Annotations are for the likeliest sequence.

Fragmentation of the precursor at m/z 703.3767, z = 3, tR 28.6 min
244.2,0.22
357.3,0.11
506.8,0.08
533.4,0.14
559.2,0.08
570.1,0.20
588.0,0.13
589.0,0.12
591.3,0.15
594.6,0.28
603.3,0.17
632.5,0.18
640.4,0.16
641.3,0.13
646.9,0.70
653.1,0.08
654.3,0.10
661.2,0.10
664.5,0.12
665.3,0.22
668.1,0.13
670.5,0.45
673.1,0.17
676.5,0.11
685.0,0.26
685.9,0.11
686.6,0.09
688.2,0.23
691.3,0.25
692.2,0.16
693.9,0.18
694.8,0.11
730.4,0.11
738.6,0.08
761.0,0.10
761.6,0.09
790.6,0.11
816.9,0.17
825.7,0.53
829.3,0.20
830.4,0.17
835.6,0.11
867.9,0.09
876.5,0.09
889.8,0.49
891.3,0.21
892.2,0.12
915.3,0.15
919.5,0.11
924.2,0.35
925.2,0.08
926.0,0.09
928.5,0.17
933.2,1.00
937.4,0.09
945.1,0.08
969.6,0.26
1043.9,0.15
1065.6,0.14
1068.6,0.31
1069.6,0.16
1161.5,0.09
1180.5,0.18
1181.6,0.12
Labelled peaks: no ion series assigned
Possible sequences: unknown
Neutral mass: 2107.108 Da

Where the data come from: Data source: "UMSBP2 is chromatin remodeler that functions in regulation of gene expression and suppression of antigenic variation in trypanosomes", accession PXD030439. The sample material stems from Trypanosoma brucei. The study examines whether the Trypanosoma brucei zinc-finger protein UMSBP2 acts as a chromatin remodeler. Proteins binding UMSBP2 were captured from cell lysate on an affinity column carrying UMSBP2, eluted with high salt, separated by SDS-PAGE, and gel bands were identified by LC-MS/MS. Experimental condition: material: cell lysate; treatment: affinity pull-down with TbUMSBP2 bait; extract: high-salt eluate, SDS-PAGE gel band, tryptic digest. The digesting enzyme was trypsin. The instrument in this experiment was LTQ Orbitrap; ions were fragmented by CID. Fragment tolerance: 0.5 m/z.